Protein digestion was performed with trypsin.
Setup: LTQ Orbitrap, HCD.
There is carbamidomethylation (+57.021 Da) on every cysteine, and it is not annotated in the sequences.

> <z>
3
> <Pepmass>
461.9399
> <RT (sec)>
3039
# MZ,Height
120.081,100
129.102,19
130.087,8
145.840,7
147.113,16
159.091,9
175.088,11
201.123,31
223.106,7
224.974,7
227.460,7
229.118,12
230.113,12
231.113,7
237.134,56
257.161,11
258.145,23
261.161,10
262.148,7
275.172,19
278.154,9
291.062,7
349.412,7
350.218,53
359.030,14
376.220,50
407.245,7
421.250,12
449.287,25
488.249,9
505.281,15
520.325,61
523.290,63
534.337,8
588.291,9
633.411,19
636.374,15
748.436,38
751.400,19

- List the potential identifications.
  1. VHLVALDIFTQK, very strong

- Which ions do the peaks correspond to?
    147.113 y1
  275.172 y2
  376.220 y3
  523.290 y4
  262.148 y4++
  636.374 y5
  751.400 y6
  237.134 b2
  350.218 b3
  449.287 b4
  520.325 b5
  633.411 b6
  748.436 b7
  129.102 y1-H2O
  130.087 y1-NH3
  257.161 y2-H2O
  258.145 y2-NH3
  505.281 y4-H2O
  201.123 internal-LD-CO
  229.118 internal-LD
  230.113 internal-TQ
  261.161 internal-IF
  120.081 immonium F

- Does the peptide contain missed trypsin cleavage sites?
  No missed sites.

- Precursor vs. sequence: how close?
  m/z calculated: 461.9380. Resulting error: +4.1 ppm.